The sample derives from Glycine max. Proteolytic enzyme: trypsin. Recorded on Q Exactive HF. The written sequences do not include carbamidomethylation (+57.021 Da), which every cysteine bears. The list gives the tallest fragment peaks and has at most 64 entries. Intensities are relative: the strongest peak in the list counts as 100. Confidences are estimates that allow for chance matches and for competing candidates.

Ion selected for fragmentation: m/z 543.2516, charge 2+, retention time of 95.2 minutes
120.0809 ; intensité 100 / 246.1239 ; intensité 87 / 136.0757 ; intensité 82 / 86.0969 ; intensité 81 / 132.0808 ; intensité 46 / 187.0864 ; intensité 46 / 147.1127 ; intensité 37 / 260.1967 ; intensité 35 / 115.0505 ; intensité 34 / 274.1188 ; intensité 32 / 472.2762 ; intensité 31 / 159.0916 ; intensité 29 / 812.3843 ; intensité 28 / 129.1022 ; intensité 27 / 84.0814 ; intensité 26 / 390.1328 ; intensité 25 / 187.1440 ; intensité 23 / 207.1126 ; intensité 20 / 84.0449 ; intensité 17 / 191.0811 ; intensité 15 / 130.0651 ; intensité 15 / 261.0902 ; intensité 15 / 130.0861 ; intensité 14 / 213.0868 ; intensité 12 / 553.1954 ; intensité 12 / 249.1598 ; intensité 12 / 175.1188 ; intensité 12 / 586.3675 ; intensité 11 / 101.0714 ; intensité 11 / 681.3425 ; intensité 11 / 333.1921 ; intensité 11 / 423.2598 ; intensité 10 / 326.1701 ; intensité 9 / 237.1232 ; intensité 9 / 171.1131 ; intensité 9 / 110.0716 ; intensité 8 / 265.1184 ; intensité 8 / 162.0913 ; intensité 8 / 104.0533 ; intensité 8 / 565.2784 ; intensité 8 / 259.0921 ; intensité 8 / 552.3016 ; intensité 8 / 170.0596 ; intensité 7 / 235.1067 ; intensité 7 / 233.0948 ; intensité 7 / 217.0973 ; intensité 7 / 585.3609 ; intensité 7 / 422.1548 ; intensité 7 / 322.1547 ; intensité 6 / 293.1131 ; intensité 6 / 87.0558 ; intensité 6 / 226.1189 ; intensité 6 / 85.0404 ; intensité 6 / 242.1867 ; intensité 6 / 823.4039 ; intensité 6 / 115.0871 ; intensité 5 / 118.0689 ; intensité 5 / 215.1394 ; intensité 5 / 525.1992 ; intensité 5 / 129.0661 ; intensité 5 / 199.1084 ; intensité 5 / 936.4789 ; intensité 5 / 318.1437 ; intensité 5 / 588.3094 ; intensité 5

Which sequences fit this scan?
{"SWMEEYIK": "almost certain, 99%"}

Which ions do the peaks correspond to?
84.0449  immonium E-H2O
84.0814  immonium K-NH3
86.0969  immonium L/I
104.0533  immonium M
129.1022  y1-H2O
130.0861  y1-NH3
136.0757  immonium Y
147.1127  y1
159.0916  immonium W
242.1867  y2-H2O
246.1239  a2
260.1967  y2
274.1188  b2
390.1328  int(MEE)
422.1548  int(EEY)
423.2598  y3
552.3016  y4
553.1954  int(MEEY)
681.3425  y5
812.3843  y6

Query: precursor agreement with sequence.
The calculated m/z comes out at 543.2522, for an error of -1.2 ppm.

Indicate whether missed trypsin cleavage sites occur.
No.

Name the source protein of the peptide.
Glutaredoxin domain-containing protein (LOC100790493, I1J7D2), residues 171 to 178; the same sequence is also encoded elsewhere (other genes: 1).

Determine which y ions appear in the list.
y1, y2, y3, y4, y5 and y6.